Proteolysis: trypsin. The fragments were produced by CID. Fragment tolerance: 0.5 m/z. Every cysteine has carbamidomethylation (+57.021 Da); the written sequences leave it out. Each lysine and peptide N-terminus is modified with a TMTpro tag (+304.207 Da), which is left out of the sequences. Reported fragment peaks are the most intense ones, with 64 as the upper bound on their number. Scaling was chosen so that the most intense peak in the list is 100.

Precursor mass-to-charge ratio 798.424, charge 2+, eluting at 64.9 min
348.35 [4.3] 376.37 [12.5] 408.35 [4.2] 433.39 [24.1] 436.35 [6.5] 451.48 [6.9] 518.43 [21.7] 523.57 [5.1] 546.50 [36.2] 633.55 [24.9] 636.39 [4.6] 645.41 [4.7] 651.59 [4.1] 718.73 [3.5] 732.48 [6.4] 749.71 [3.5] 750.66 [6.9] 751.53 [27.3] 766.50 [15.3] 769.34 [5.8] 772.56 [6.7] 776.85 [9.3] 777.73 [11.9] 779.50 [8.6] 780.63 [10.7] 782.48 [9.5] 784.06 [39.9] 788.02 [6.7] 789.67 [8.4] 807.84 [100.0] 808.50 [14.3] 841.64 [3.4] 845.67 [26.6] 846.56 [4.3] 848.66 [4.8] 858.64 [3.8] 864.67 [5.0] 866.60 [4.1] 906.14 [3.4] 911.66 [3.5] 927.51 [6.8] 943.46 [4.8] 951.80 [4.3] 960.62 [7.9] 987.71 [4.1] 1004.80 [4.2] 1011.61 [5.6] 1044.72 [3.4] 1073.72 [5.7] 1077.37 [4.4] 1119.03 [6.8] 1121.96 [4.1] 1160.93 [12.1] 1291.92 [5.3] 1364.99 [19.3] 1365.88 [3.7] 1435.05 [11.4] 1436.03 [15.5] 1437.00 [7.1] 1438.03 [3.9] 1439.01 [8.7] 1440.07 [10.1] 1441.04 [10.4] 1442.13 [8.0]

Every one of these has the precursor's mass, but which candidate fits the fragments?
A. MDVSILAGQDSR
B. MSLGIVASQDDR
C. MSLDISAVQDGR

Option C, MSLDISAVQDGR.

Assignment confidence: 0.99
Ions assigned:
a(1): 408.35
b(1): 436.35
b(2): 523.57
b(3): 636.39
y(6): 645.41
y(7): 732.48
b(4): 751.53
precursor-H2O++: 789.67
y(8): 845.67
b(5): 864.67
b(6): 951.80
y(9): 960.62
b(7)-H2O: 1004.80
y(10): 1073.72
b(8): 1121.96
y(11): 1160.93
b(10): 1364.99
b(10) isotope: 1365.88